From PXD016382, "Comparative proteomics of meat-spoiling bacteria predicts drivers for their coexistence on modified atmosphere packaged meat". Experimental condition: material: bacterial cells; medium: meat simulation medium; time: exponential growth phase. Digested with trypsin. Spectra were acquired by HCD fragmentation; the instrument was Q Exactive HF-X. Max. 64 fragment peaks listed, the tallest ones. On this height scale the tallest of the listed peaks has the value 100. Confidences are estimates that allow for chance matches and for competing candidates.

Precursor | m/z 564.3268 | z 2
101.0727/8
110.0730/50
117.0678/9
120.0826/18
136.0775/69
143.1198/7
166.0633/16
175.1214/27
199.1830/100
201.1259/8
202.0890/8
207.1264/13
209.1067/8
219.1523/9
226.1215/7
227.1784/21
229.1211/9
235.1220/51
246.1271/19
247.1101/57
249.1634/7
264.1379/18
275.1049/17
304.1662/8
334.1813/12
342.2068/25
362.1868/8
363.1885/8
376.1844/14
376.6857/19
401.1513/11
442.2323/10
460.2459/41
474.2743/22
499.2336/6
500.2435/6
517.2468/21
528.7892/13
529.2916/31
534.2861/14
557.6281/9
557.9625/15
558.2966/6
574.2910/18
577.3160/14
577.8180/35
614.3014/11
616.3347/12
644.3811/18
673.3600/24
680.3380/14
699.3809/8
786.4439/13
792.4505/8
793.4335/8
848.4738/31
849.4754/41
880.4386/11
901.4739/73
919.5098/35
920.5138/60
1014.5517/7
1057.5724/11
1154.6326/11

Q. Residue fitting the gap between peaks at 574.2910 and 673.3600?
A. Peak-to-peak difference 99.0690; matches valine (V), residue mass 99.0684.

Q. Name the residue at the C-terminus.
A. It is lysine (K).

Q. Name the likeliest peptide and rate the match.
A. LIDIVNPTDK
How sure: 0.99

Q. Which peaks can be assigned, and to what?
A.
363.1885,y3
460.2459,y4
574.2910,y5
673.3600,y6
786.4439,y7
901.4739,y8
1014.5517,y9
227.1784,b2
342.2068,b3
442.2323,y4-H2O
849.4754,b8-NH3
199.1830,a2
Likely co-fragmented peptide: QYGSVPHAGFGLGLER, 3+, precursor 563.30. Ions: y1 175.1214, y2 304.1662, y4 474.2743, y6 644.3811, y8 848.4738, y9 919.5098